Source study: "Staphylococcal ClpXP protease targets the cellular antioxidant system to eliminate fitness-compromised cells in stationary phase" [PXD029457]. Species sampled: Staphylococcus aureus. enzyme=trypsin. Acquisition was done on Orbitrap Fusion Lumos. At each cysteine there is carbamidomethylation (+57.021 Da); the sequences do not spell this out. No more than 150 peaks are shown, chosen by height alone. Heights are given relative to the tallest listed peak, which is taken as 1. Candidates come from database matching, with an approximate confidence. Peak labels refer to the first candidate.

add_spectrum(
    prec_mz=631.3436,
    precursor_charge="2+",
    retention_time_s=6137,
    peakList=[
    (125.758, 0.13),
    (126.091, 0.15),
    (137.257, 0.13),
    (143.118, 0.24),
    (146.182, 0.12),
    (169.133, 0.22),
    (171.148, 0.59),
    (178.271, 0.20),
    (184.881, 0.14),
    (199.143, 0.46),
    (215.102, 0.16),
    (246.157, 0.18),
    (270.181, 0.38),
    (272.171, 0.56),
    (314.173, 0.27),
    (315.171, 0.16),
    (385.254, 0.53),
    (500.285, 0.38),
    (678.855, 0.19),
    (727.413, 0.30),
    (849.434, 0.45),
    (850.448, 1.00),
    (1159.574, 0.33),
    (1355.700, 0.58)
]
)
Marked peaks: 215.102 (b2+), 246.157 (y2+), 314.173 (b3+), 849.434 (y7+)
Possible sequences:
- VDVVFELVDAR, 90%
Modified residues: none
Bonds covered: 4 of 10